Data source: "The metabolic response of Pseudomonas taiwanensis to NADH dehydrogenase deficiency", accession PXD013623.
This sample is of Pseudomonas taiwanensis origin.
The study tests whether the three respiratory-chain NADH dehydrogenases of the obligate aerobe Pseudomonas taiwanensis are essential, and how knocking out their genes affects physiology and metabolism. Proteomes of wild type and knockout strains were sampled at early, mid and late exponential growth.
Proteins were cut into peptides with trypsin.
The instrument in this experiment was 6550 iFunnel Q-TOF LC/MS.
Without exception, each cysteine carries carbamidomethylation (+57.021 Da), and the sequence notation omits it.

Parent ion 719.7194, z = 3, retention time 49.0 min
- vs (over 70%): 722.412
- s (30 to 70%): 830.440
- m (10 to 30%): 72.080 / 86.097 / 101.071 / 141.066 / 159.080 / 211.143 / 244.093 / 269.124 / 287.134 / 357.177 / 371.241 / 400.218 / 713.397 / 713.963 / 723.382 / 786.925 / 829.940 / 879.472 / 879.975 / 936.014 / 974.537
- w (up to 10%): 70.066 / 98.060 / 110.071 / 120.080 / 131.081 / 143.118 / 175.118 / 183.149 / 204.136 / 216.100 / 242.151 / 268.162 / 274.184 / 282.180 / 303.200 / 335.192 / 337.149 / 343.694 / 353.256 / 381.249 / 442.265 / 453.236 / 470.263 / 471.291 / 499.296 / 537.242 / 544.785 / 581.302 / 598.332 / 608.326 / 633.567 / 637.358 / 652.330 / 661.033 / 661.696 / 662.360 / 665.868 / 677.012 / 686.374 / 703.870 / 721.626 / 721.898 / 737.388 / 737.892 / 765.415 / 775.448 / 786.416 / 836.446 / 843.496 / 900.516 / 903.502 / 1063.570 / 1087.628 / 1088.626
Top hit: GTQLVSVTGVHLEPLGAYSTK (confidence 0.90)
Theoretical neutral mass: 2156.1477 Da
Intensity explained: 38%
Order not shown by the fragments: G1-Q3, V7-T8, G9-V10, H11-E13, P14-A17, S19-K21
Ion assignments: P immonium = 70.066, V immonium = 72.080, L/I immonium = 86.097, Q immonium = 101.071, H immonium = 110.071, a2 = 131.081, b2-18 = 141.066, int(LGA) = 242.151, int(PLG) = 268.162, b3-18 = 269.124, b3 = 287.134, y3 = 335.192, b4 = 400.218, int(TQLV) = 442.265, a5 = 471.291, b5 = 499.296, y11^2+ = 608.326, y13^2+ = 686.374, y15^2+ = 786.416, y15^2+ isotope = 786.925, y16^2+ = 829.940, b17^2+ = 830.440, y8 = 836.446, y17^2+ = 879.472, y18^2+ = 936.014